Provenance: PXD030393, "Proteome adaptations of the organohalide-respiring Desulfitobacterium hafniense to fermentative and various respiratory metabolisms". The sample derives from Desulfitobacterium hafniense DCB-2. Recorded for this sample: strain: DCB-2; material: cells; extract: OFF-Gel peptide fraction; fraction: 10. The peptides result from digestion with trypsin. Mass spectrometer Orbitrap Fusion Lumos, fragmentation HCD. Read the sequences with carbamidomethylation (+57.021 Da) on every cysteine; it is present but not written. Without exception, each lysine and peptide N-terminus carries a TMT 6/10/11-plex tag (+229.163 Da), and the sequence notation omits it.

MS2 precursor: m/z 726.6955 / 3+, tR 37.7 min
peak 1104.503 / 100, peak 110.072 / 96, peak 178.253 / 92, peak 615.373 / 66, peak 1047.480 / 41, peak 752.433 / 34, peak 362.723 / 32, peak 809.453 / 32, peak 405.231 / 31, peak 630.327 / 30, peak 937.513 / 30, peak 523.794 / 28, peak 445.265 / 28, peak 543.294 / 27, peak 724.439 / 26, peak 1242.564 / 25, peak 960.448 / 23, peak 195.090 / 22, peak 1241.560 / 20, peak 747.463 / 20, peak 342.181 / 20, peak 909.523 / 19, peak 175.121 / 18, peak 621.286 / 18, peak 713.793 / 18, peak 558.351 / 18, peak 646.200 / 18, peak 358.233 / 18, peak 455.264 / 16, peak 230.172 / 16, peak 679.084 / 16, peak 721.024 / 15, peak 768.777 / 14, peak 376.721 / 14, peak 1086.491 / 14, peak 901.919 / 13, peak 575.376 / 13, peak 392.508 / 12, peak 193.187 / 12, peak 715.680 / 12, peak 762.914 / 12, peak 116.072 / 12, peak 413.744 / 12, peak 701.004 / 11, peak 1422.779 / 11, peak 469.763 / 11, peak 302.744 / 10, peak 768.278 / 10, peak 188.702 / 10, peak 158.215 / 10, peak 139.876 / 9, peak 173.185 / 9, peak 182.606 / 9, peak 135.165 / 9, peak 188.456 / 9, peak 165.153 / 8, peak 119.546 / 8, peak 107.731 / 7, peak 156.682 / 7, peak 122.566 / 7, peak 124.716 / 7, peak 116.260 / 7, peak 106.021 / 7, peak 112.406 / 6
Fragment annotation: 1104.503 y(12); 110.072 imm(H); 615.373 b(4); 1047.480 y(11); 752.433 b(5); 809.453 b(6); 405.231 b(6)^2; 630.327 y(6); 937.513 b(7); 445.265 b(2); 543.294 y(5); 724.439 a(5); 1242.564 y(13) iso1; 960.448 y(10); 195.090 GH internal; 1241.560 y(13); 342.181 y(3)-17; 909.523 a(7); 175.121 y(1); 621.286 y(13)^2; 558.351 b(3); 358.233 b(1); 230.172 cleaved tag; 721.024 prec-17^3; 376.721 b(5)^2; 1086.491 y(12)-18; 901.919 b(17)-17^2
Proposed peptide: QSLGHGQHGSGSGQ[Deamidated]SPSPSR - very likely, 95%
Mods: deamidation on Q14 | Chemical formula: C85[13C]4H141N30[15N]O33 | Precursor error: +10.7 ppm | Cleavages seen: 13 of 19 | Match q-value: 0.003 | Source protein: Hornerin (HRNR, Q86YZ3) | Protein's organism: Homo sapiens